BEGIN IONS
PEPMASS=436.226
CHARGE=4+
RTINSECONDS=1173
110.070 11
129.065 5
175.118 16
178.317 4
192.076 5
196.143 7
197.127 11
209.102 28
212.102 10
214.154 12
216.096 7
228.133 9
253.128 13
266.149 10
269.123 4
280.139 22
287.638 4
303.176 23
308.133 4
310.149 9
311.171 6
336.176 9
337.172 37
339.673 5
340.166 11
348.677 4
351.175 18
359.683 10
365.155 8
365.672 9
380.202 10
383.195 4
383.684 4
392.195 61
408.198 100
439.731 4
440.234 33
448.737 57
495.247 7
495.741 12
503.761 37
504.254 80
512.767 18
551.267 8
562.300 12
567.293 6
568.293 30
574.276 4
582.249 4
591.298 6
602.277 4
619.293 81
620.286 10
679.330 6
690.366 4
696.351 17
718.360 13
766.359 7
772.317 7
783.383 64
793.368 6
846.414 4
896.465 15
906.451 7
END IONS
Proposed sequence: AHAAGPNVQISQQHQR [high, 99%]
Modifications: none; Molecular formula: C72H116N28O23; Monoisotopic mass: 1740.8768 Da; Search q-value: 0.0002; Neutral mass: 1740.875 Da; Order not fixed by the main ion series: A1-H2
Peak annotations: imm H = 110.070; int(AG) = 129.065; y1 = 175.118; b2 = 209.102; int(PN) = 212.102; int(SQ) = 216.096; int(VQ) = 228.133; b6++ = 253.128; int(GPN) = 269.123; b3 = 280.139; y2 = 303.176; b7++ = 310.149; int(PNV) = 311.171; y5-NH3++ = 340.166; y5++ = 348.677; b4 = 351.175; b8++ = 359.683; a5 = 380.202; y6-NH3++ = 383.684; y6++ = 392.195; b5 = 408.198; y7-H2O++ = 439.731; y3 = 440.234; y7++ = 448.737; y8-H2O++ = 503.761; y8-NH3++ = 504.254; y8++ = 512.767; y4-NH3 = 551.267; y9++ = 562.300; y4 = 568.293; a7 = 591.298; b7 = 619.293; y5-NH3 = 679.330; a8 = 690.366; y5 = 696.351; b8 = 718.360; y6-NH3 = 766.359; y6 = 783.383; b9 = 846.414; y7 = 896.465

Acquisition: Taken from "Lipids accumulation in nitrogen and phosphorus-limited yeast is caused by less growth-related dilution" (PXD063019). The study covers Yarrowia lipolytica and Rhodotorula toruloides. The study tests whether lipid accumulation in nitrogen- or phosphorus-limited oleaginous yeasts comes from higher lipid biosynthetic flux or from less dilution by growth, using 13C-glucose tracing and quantitative proteomics in Rhodotorula toruloides and Yarrowia lipolytica. These runs are label-free, absolute-quantification proteomics of R. toruloides lysate spiked with the UPS2 standard and fractionated by reverse-phase HPLC. The proteins underwent trypsin digestion. Fragmentation method: HCD.